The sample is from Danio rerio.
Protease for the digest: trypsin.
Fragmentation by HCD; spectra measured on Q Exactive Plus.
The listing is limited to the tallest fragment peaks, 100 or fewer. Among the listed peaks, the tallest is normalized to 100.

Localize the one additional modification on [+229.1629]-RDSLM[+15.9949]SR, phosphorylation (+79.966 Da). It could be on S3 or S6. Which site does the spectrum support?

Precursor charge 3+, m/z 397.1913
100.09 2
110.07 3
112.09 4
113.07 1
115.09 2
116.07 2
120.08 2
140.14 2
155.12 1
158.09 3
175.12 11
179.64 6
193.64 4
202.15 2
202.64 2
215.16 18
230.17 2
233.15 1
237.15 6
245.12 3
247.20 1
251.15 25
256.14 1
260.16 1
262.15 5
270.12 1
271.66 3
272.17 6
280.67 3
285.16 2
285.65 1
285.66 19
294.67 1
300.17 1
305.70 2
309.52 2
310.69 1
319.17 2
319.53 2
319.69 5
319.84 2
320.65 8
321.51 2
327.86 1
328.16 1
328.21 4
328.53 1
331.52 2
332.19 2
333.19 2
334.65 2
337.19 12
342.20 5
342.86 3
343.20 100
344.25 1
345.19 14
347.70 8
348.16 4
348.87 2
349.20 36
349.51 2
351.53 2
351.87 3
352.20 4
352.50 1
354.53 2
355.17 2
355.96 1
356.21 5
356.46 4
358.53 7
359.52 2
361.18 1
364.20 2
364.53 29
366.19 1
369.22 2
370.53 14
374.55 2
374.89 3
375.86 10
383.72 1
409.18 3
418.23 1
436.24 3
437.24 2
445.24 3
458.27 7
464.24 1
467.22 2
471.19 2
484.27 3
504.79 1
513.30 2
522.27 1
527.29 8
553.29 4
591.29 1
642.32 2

For y2 at 262.15, b3++ at 334.65 and y3 at 409.18, S3 gives a match and placement on S6 gives none. site: S3 | peptide: [+229.1629]-RDS[+79.9663]LM[+15.9949]SR.

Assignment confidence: secure
Labelled peaks:
m/z 364.53: parent-H3PO4+++
m/z 251.15: b2++
m/z 285.66: b3-H3PO4++
m/z 345.19: y3-CH4SO
m/z 175.12: y1
m/z 375.86: parent-CH4SO+++
m/z 458.27: y4-CH4SO
m/z 262.15: y2
m/z 342.20: b4-H3PO4++
m/z 112.09: Imm-R-NH3
m/z 193.64: b1++
m/z 158.09: y1-NH3
m/z 245.12: y2-NH3
m/z 409.18: y3
m/z 484.27: b2-NH3
m/z 230.17: cleaved tag
m/z 334.65: b3++
m/z 522.27: y4
m/z 591.29: y5-H3PO4